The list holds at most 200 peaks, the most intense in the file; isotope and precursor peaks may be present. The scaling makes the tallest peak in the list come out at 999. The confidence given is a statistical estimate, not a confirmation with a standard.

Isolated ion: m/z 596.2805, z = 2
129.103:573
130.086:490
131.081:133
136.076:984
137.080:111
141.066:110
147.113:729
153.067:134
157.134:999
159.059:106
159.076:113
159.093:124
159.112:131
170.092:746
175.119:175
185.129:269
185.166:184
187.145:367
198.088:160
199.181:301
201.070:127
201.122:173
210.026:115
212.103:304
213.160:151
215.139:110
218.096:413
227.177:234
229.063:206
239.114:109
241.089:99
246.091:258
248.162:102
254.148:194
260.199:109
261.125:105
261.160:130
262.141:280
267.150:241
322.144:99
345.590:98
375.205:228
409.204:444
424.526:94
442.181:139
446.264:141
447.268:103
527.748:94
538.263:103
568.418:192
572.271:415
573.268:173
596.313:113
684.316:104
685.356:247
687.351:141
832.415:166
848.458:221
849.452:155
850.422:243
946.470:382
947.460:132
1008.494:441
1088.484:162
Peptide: NMNFLYFDK
Estimated confidence: firm
Modifications: none
Theoretical neutral mass: 1190.5430 Da
Bond coverage: 7 of 8
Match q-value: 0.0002
Neutral mass: 1190.546 Da
Residues the ladder does not order: N1-M2
Fragment matches: 129.103 = y1-H2O, 130.086 = y1-NH3, 136.076 = Imm-Y, 137.080 = Imm-Y+i, 147.113 = y1, 218.096 = a2, 229.063 = b2-NH3, 246.091 = b2, 262.141 = y2, 375.205 = int. NFL, 409.204 = y3, 538.263 = int. NFLY, 572.271 = y4, 685.356 = y5, 832.415 = y6, 946.470 = y7

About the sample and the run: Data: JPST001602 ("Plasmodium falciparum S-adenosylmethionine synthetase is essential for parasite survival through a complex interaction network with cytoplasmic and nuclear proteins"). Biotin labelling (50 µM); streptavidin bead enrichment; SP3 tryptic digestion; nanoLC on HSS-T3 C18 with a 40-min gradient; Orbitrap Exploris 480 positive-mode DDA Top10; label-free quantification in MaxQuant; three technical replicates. Conditions of this sample: organism: Plasmodium falciparum; strain: NF54; extract: streptavidin pull-down of biotinylated proteins; method: nanoLC-MS/MS Orbitrap Exploris 480 DDA positive mode. Digested with trypsin. The technique used to fragment the peptides was HCD.